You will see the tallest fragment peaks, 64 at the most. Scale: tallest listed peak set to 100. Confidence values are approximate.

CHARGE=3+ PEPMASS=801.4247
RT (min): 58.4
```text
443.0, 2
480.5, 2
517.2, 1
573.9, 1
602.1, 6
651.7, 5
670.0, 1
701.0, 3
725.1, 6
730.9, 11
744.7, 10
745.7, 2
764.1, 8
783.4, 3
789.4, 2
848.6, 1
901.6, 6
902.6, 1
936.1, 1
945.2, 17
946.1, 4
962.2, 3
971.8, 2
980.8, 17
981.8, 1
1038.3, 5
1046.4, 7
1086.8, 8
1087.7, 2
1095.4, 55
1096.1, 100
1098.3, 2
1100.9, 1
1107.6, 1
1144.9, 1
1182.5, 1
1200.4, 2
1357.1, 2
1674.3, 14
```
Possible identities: {"LVN(+0.98)DASQSVSVVRPGSPIDVYAK": "85%", "LVNDASQ(+0.98)SVSVVRPGSPIDVYAK": "10%"}
The site of the modification is ambiguous.
PTMs: deamidation on N3
Formula: C105H172N28O36
Calculated monoisotopic mass: 2401.2489 Da
Mass error: +1.4 ppm
Intensity explained: 47%
Cleavages seen: 11 of 22
Source protein: Aciniform spidroin 1A variant 1 (AcSp1A1, A0A8X6QUC5)
Precursor neutral mass: 2401.252 Da
Stretches of unproven order: L1-V2, Q7-V9, P14-D19, V20-K23
Ion assignments for the leading candidate: 443.0 (b4), 602.1 (y11++), 651.7 (y12++), 701.0 (y13++), 730.9 (y21+++), 744.7 (y14++), 901.6 (y17++), 945.2 (y18++), 962.2 (b19++), 980.8 (y19++), 1038.3 (y20++), 1046.4 (y10), 1095.4 (y21++), 1200.4 (b12)

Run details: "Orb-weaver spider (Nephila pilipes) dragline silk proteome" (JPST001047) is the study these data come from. The specimen is from Nephila pilipes. Recorded for this sample: material: dragline silk. Digestion was done with trypsin. Data acquired on LTQ Orbitrap. MS2 resolution: low (0.5 m/z tolerance).